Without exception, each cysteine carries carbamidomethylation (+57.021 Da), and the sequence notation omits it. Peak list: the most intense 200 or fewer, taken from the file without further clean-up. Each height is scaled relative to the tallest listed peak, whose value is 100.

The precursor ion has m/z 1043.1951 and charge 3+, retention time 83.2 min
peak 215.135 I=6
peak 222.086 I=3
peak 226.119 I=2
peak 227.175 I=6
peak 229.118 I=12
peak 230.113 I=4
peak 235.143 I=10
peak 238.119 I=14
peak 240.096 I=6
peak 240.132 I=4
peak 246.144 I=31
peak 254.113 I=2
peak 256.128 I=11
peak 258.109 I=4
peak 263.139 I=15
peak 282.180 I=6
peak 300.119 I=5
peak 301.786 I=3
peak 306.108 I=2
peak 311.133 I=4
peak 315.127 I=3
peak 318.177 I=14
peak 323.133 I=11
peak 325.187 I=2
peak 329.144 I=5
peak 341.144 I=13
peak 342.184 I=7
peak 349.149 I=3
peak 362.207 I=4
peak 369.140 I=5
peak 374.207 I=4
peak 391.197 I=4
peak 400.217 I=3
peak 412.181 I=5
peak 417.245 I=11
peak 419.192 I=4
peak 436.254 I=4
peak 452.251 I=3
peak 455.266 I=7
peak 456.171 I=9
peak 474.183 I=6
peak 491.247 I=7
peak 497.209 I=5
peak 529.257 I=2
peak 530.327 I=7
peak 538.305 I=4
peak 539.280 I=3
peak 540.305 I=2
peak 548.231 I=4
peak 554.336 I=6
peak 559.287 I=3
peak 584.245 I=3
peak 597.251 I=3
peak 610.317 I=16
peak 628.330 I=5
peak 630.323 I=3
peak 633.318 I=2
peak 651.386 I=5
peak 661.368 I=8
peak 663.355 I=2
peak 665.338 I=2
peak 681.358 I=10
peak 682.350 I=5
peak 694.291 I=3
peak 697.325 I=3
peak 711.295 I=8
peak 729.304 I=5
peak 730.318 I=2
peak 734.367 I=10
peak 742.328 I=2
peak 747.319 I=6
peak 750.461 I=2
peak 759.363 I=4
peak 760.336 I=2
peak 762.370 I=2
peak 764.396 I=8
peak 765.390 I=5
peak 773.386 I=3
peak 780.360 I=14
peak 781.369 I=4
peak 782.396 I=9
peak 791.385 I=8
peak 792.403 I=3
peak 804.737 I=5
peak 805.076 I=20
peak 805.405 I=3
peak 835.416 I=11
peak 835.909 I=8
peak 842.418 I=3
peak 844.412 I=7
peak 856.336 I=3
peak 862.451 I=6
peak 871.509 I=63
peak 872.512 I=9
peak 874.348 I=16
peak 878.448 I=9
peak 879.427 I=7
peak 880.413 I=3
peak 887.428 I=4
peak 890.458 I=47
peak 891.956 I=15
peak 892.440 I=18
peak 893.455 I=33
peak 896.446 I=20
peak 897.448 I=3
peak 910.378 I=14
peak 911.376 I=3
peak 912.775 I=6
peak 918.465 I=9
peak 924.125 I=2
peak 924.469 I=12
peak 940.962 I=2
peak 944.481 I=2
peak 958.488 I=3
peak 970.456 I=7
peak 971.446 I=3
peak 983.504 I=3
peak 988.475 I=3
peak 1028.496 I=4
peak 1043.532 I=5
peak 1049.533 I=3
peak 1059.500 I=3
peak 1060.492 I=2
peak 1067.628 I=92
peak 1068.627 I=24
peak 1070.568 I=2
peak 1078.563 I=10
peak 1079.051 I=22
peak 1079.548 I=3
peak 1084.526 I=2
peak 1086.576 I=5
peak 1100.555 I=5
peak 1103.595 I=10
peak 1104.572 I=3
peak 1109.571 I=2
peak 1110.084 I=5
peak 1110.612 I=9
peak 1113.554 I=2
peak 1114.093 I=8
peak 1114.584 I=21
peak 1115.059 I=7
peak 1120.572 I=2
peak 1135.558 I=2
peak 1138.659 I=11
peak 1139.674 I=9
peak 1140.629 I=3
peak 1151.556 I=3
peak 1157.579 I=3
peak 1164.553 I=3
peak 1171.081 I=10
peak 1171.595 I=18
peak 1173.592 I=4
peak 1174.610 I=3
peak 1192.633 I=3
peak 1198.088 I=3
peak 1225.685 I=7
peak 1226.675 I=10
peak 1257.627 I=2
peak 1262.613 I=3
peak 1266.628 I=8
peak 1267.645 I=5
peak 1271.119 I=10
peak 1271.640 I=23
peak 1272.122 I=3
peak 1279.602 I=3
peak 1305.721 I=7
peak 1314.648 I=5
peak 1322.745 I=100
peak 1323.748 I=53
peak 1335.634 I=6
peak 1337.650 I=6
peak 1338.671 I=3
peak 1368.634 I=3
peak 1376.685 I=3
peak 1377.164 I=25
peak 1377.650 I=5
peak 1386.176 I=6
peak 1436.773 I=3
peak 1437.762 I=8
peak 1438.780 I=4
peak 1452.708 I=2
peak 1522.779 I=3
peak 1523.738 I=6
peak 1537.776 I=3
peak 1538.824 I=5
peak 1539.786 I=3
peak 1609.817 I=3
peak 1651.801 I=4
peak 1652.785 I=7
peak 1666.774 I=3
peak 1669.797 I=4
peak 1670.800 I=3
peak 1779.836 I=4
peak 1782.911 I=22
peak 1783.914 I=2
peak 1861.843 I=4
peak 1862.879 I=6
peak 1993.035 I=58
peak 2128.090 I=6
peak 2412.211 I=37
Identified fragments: 318.177 y3, 417.245 y4, 530.327 y5, 661.368 y6, 871.509 y8, 436.254 y8++, 1067.628 y10, 1138.659 y11, 1225.685 y12, 1322.745 y13, 1436.773 y14, 747.319 b8, 910.378 b9, 400.217 y4-NH3, 1305.721 y13-NH3, 300.119 b3-H2O, 474.183 b5-H2O, 729.304 b8-H2O, 238.119 internal-PSA-H2O, 256.128 internal-PSA, 282.180 internal-PLA, 329.144 internal-PGSS, 342.184 internal-PIM, 419.192 internal-PSAY, 452.251 internal-PSAPV, 455.266 internal-PIML, 538.305 internal-PVPIM, 539.280 internal-PGSSPL, 554.336 internal-PIMLV, 651.386 internal-PVPIML, 872.512 y8 iso1, 911.376 b9 iso1, 1068.627 y10 iso1, 1323.748 y13 iso1
Assignment: ESTSSPSAYPGSSPLAATNPSAPVPIMLVGNK [fairly confident]
Theoretical neutral mass: 3126.5543 Da; Share of listed intensity explained: 31%; Precursor neutral mass: 3126.563 Da; Order taken from the database: E1-A8, P10-T18, P23-V24, P25-I26, G30-K32

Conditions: The sample is from Sordaria macrospora. The sample: strain: R19027 (wild type); genotype: wild type; genome: PRJNA391581; material: mycelium; time: 7 days; medium: BMM liquid medium; method: trypsin digestion, pH 8. Enzyme used for proteolysis: trypsin.